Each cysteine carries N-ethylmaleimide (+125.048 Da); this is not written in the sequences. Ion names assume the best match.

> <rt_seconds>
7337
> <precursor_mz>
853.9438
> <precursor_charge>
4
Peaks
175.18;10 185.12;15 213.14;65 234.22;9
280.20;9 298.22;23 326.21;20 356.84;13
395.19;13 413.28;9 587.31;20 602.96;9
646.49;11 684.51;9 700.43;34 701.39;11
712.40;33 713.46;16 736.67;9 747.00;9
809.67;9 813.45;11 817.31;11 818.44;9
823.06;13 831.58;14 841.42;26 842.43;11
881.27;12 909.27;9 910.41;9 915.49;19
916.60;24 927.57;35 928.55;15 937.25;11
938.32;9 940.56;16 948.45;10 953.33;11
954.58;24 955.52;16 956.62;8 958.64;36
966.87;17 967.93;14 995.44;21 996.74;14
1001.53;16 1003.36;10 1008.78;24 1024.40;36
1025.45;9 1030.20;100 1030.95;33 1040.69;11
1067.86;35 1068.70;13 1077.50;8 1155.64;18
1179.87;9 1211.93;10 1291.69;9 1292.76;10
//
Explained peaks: y1 = 175.18, y7 = 712.40, y7(2+) = 356.84, y8 = 841.42, y9 = 954.58, y11(2+) = 602.96, y12 = 1291.69, y12(2+) = 646.49, y15(2+) = 831.58, y16(2+) = 881.27, y17(2+) = 916.60, y22(2+) = 1211.93, y25(3+) = 915.49, y28(3+) = 1030.20, y29(3+) = 1067.86, b2 = 213.14, b3 = 326.21, b4 = 413.28, b12(2+) = 684.51, b17(2+) = 940.56, b4-18 = 395.19, a2 = 185.12, a3 = 298.22, y7 iso1 = 713.46, y8 iso1 = 842.43, y9 iso1 = 955.52
Candidate: [+26.0157]-EGISQEALHTQM[+15.9949]LTAVQEISHLIEPLANAAR (good, 85%)
Theoretical neutral mass: 3411.7457 Da
Explained intensity: 50%
Cleavages seen: 16 of 30
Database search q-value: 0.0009
From protein: Talin-1 (TLN1, Q9Y490)
Location: 1691-1721
Neutral mass: 3411.746 Da
Residues the ladder does not order: E1-G2, Q5-E6, A7-H9, T10-M12, L13-T14, E18-I19, H21-L22, P25-A30

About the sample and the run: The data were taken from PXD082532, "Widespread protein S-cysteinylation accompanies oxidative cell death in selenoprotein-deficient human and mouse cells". The study's record names Homo sapiens and Mus musculus. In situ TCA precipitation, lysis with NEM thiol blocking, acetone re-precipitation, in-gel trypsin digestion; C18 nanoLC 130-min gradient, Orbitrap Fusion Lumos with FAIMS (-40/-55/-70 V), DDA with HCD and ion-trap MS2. Sample conditions: extract: in-gel tryptic digest. Digestion enzyme: trypsin. MS instrument: Orbitrap Fusion Lumos | fragmentation: HCD. Fragment tolerance: 0.5 m/z.